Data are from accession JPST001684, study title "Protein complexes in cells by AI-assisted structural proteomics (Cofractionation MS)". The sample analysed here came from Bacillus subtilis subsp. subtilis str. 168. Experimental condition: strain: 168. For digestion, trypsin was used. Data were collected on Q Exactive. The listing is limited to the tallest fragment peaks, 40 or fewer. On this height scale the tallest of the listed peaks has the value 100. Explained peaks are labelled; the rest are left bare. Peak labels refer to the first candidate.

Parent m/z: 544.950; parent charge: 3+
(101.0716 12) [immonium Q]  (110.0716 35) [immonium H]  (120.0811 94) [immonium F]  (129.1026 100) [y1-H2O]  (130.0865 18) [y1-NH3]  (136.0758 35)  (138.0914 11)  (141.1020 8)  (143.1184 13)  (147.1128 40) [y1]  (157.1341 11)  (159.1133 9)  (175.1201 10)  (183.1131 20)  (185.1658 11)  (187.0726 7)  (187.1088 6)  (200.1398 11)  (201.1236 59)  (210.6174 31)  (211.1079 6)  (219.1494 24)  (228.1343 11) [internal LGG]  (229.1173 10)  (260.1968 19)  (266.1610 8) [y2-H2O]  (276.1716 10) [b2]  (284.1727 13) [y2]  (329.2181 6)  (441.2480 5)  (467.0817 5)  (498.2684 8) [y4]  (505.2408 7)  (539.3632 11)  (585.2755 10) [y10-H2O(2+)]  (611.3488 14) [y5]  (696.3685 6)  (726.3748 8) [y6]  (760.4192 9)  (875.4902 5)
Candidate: FKLGGEQFDIDVHK
Chance of being right: 0.90
Chemical formula: C75H113N19O22; Monoisotopic mass: 1631.8308 Da; Backbone bonds with an ion: 6 of 13; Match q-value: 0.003; Neutral mass: 1631.828 Da